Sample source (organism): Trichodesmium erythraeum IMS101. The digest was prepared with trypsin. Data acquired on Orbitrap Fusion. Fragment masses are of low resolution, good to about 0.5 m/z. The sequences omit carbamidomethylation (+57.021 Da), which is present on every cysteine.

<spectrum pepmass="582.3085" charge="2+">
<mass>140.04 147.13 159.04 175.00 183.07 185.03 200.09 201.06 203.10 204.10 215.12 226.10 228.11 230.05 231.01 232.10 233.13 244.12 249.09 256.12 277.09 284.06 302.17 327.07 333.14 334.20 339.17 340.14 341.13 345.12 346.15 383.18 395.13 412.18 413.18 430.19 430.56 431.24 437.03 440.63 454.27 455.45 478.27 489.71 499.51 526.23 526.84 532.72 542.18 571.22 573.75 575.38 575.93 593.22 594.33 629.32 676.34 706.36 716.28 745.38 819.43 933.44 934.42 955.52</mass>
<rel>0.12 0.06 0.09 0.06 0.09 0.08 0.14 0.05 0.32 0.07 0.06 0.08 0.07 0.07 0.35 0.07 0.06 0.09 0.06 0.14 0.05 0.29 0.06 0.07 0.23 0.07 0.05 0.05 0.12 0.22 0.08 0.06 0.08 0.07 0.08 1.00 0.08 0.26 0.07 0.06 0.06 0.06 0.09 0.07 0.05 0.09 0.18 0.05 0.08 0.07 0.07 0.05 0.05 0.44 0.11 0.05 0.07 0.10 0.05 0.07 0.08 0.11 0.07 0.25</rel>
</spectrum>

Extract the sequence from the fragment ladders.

The neutral mass of the precursor (m/z 582.3085, 2+) is 1162.602 Da.

With water plus a proton (19.018) as the starting point, the y ladder from the C-terminus reads:
y1 147.13: +128.11 = K/Q
y2 333.14: +186.01 = W
y3 430.19: +97.05 = P
y4 593.22: +163.03 = Y
y5 706.36: +113.14 = L/I
y6 819.43: +113.07 = L/I
y7 933.44: +114.01 = N
Step from the final y ion to the whole peptide (MH+): 230.17 = a gap that could be D + D, or E + T, or M + V

b ladder, starting at 1.007 for a proton, read from the N-terminus:
b2 231.01: +230.00 = a gap that could be D + D, or E + T, or M + V
b3 345.12: +114.11 = N
b5 571.22: +226.10 = a gap that could be E + P, or L/I + L/I

What the steps support is <gap 230.00>NLLYPW(K/Q); they leave the rest open. L is written for L/I.

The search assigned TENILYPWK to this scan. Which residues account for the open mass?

230.00 = TE (calculated 230.090)
The whole peptide comes to 1162.602 Da, against 1162.602 measured.

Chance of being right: 0.99
Ions assigned: 147.13 (y1 +K); 333.14 (y2 +W); 430.19 (y3 +P); 593.22 (y4 +Y); 706.36 (y5 +L); 819.43 (y6 +I); 933.44 (y7 +N); 231.01 (b2 +TE); 345.12 (b3 +N); 571.22 (b5 +IL); 412.18 (y3-18); 413.18 (y3-17); 327.07 (b3-18); 716.28 (b6-18); 203.10 (a2); 159.04 (W immonium); 594.33 (y4 13C); 934.42 (y7 13C)